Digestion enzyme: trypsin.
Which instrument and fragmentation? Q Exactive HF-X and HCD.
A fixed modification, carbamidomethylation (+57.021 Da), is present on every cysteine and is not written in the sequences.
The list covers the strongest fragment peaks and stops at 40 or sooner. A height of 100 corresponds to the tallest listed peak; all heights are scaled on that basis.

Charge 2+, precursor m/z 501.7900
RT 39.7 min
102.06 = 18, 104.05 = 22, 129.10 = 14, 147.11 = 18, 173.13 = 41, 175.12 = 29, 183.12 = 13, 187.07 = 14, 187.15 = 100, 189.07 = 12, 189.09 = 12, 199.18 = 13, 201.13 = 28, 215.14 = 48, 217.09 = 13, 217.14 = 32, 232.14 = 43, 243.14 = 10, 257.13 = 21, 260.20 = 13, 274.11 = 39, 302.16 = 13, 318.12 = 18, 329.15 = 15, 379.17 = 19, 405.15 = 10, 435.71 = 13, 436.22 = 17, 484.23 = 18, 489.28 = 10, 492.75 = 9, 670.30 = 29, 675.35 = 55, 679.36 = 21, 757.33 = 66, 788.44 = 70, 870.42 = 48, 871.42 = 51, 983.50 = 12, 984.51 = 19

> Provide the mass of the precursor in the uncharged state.
With 1.00728 as the proton mass, (m/z − 1.00728) × 2 = 1001.565 Da.

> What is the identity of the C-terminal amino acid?
That is arginine (R).

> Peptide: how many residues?
Residue count: 9.

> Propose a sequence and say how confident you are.
TLLGESNIR
Conf.: firm

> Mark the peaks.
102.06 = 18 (E immonium), 104.05 = 22 (?), 129.10 = 14 (?), 147.11 = 18 (?), 173.13 = 41 (?), 175.12 = 29 (y1), 183.12 = 13 (?), 187.07 = 14 (?), 187.15 = 100 (a2), 189.07 = 12 (?), 189.09 = 12 (?), 199.18 = 13 (?), 201.13 = 28 (?), 215.14 = 48 (b2), 217.09 = 13 (?), 217.14 = 32 (?), 232.14 = 43 (?), 243.14 = 10 (?), 257.13 = 21 (?), 260.20 = 13 (?), 274.11 = 39 (internal-GES), 302.16 = 13 (?), 318.12 = 18 (?), 329.15 = 15 (?), 379.17 = 19 (?), 405.15 = 10 (?), 435.71 = 13 (?), 436.22 = 17 (?), 484.23 = 18 (?), 489.28 = 10 (y4), 492.75 = 9 (?), 670.30 = 29 (?), 675.35 = 55 (y6), 679.36 = 21 (?), 757.33 = 66 (?), 788.44 = 70 (y7), 870.42 = 48 (?), 871.42 = 51 (?), 983.50 = 12 (?), 984.51 = 19 (?)
Probable co-eluting peptide: LSEGMILSGEHDGR [z=3] - b2 201.13, y2 232.14, y4 484.23, y6 670.30, y7 757.33, y8 870.42, y9 983.50